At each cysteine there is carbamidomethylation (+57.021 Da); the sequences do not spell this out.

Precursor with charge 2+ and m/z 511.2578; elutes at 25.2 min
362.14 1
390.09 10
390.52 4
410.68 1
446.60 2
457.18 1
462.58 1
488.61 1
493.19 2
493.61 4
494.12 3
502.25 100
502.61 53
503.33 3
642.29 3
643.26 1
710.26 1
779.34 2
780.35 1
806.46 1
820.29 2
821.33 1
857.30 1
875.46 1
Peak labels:
  457.18 y3+ +YFK
  642.29 y5+ +NA
  779.34 y6+ +H
  390.09 y6++
  494.12 b4+
  502.25 precursor-H2O++
  643.26 y5+ iso1
  780.35 y6+ iso1
Suggested sequence: ELHNAYFK, near certain, 99%
Modified residues: none | Calculated mass: 1020.5029 Da | Mass error: -1.8 ppm | Matched intensity: 60% | Observed mass: 1020.501 Da | Residues the ladder does not order: E1-L2, Y6-K8

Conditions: Species of origin: Rhizobium cf. leguminosarum. Experimental condition: material: whole cell lysate; treatment: sulfoquinovose. Protease for the digest: trypsin. Spectra from LTQ Orbitrap Elite, fragmentation method CID. Expect fragment mass errors of up to 0.5 m/z.